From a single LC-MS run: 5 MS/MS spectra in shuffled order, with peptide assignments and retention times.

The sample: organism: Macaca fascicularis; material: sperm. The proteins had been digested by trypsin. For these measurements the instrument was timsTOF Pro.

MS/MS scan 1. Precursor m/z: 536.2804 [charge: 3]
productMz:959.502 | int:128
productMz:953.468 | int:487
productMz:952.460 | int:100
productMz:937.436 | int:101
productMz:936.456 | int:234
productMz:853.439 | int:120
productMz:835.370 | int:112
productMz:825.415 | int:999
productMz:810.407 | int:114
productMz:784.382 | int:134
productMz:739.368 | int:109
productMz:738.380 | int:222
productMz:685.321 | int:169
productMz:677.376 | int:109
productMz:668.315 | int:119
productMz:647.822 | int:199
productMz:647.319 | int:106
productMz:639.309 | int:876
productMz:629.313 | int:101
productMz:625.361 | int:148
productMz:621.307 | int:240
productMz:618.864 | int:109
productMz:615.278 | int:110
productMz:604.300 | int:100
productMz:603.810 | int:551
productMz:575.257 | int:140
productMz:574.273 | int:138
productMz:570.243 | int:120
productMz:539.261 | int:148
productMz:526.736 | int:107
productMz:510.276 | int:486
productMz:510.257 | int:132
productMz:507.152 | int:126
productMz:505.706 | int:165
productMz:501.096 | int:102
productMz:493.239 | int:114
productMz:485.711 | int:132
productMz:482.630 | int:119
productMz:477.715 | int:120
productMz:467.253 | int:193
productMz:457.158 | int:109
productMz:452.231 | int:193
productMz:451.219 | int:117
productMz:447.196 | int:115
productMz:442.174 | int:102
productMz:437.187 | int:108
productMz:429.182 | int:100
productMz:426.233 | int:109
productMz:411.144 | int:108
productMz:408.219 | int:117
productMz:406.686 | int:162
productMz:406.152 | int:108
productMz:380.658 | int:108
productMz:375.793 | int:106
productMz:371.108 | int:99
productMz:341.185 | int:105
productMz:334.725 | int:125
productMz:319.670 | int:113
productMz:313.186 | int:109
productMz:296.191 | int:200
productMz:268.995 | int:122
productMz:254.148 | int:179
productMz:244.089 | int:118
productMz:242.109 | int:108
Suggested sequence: VTISPGVQSVEPTHR (very high, 99%)
Assigned peaks:
242.109	int SPG
254.148	int PGV
296.191	b3-H2O
493.239	y4-NH3
510.276	y4
603.810	y11(2+)
621.307	y5-H2O
639.309	y5
647.319	y12(2+)
738.380	y6
825.415	y7
936.456	y8-NH3
953.468	y8
Eluted at 19.3 min

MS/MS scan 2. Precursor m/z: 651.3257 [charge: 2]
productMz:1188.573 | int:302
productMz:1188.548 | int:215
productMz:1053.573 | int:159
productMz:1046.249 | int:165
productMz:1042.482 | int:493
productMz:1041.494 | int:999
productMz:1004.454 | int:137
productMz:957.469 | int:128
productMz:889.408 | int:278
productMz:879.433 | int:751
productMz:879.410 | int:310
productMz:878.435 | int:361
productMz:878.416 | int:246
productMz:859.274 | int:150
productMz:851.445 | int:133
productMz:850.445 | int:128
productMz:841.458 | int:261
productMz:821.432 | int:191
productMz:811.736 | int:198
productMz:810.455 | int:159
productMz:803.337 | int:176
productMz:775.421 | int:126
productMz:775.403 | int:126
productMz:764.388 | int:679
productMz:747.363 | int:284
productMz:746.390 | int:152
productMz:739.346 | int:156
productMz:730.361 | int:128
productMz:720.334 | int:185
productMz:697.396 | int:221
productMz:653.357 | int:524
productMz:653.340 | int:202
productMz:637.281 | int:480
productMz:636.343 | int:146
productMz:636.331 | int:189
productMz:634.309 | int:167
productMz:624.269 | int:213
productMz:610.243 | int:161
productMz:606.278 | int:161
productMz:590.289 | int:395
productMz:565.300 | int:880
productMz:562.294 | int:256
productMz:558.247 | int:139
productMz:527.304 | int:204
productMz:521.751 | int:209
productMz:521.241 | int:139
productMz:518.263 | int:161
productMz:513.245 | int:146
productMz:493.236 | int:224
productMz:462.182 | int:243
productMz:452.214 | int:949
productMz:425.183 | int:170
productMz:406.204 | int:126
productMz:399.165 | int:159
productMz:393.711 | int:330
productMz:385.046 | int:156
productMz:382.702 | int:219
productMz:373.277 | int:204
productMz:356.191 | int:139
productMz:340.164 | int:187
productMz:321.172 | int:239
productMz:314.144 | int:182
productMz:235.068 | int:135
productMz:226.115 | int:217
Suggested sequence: LFYNQAIMSSK (very high, 99%)
Assigned peaks:
314.144	int NQA
321.172	y3
382.702	y7(2+)
425.183	int FYN
452.214	y4
521.241	b4-NH3
565.300	y5
636.343	y6
720.334	b6-NH3
746.390	y7-H2O
747.363	y7-NH3
764.388	y7
850.445	b7
851.445	b7 iso1
878.435	y8
1041.494	y9
1188.573	y10
Eluted at 33.5 min

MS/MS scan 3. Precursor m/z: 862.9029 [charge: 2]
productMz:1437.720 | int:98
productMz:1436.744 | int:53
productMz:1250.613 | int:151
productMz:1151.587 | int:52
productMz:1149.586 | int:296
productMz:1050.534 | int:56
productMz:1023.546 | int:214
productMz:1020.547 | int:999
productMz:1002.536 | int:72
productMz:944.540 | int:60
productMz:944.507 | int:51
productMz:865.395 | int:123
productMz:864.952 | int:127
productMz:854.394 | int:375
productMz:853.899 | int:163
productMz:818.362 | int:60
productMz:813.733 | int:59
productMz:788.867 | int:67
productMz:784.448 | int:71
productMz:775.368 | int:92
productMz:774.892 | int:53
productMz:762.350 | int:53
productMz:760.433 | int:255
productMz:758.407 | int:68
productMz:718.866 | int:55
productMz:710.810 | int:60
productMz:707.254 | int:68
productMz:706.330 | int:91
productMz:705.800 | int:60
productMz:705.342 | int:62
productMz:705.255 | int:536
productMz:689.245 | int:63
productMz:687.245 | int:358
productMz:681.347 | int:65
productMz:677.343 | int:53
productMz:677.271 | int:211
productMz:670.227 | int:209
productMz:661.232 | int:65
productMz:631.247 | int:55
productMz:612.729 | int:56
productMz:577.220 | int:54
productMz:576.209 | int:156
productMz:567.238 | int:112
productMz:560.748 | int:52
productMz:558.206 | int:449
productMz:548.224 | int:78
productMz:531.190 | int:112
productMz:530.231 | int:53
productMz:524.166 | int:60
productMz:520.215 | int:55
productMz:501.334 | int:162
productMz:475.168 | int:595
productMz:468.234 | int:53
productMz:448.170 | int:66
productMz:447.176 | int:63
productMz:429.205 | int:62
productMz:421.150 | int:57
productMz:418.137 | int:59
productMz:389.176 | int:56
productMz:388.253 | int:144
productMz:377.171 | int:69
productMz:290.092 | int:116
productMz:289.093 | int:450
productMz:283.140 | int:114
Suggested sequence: C[+57.0215]QWTEPYC[+57.0215]VIAAVK (very high, 99%)
Assigned peaks:
289.093	b2
388.253	y4
421.150	int PYC[+57.0215]
447.176	a3
475.168	b3
501.334	y5
520.215	int PYC[+57.0215]V
558.206	b4-H2O
687.245	b5-H2O
705.255	b5
718.866	y12(2+)
760.433	y7
853.899	precursor-H2O(2+)
854.394	precursor-NH3(2+)
1020.547	y9
1149.586	y10
Eluted at 54.0 min

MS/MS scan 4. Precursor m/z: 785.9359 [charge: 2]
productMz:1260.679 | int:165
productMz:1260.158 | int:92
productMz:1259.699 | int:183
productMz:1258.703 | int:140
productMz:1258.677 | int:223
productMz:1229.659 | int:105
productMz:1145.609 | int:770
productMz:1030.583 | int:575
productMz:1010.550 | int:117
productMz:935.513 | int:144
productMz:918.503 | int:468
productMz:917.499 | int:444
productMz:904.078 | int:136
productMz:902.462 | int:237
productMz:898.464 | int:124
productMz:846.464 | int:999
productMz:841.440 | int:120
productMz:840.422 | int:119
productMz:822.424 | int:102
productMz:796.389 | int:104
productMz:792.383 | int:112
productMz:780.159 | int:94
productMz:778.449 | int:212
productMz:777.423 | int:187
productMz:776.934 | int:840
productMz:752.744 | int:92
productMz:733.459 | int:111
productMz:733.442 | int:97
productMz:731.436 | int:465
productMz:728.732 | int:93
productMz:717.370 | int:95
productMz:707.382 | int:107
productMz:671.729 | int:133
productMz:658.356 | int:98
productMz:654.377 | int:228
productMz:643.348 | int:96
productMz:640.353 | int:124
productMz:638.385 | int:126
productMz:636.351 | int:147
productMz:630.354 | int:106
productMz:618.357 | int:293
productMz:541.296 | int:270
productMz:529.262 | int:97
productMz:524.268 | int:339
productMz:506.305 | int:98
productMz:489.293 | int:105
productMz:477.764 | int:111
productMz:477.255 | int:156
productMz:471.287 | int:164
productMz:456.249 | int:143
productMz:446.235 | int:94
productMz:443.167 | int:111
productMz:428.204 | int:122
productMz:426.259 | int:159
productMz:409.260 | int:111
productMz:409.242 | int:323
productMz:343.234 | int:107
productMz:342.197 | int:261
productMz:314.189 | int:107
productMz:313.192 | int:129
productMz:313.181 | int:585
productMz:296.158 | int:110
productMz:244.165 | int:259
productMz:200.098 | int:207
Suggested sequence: QALLDLADLFQVPK (very high, 99%)
Assigned peaks:
200.098	b2
244.165	y2
296.158	b3-NH3
313.192	b3
342.197	int LLD
343.234	y3
409.242	b4-NH3
426.259	b4
471.287	y4
524.268	b5-NH3
541.296	b5
618.357	y5
654.377	b6
731.436	y6
776.934	precursor-H2O(2+)
777.423	precursor-NH3(2+)
822.424	b8-H2O
846.464	y7
917.499	y8
918.503	y8 iso1
935.513	b9-H2O
1030.583	y9
1145.609	y10
1258.703	y11
1259.699	y11 iso1
Eluted at 83.2 min

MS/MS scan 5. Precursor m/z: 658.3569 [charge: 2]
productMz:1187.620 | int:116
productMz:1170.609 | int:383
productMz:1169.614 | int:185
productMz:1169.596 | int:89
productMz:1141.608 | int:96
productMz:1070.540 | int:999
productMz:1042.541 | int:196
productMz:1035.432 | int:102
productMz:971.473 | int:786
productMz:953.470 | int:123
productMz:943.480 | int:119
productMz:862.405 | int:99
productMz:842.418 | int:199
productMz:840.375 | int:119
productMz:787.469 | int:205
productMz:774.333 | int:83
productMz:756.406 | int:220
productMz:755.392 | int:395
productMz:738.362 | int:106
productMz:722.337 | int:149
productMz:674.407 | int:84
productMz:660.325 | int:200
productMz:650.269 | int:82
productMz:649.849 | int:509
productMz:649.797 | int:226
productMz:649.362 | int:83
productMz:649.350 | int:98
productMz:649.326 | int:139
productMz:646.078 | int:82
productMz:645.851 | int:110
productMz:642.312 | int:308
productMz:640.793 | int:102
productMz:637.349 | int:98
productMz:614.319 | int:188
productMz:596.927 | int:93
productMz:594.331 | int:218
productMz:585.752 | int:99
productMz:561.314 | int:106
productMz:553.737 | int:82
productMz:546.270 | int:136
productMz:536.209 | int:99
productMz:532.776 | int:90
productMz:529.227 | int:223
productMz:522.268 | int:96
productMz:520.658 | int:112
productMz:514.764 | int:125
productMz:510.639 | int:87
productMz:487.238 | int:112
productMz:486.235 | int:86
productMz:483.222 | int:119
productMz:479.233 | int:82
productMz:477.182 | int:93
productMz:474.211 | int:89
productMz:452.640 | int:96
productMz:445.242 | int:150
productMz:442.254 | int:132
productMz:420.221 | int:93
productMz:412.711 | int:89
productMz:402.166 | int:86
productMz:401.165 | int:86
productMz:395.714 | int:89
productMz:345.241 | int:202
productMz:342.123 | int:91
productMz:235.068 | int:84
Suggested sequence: ERDQLLSEVVK (very high, 98%)
Assigned peaks:
345.241	y3
401.165	b3
412.711	b7-H2O(2+)
486.235	b8(2+)
529.227	b4
561.314	y5
614.319	a5
642.312	b5
649.362	precursor-H2O(2+)
649.849	precursor-NH3(2+)
674.407	y6
738.362	b6-NH3
755.392	b6
787.469	y7
842.418	b7
953.470	b8-H2O
971.473	b8
1042.541	a9
1070.540	b9
1141.608	a10
1169.614	b10
Eluted at 25.1 min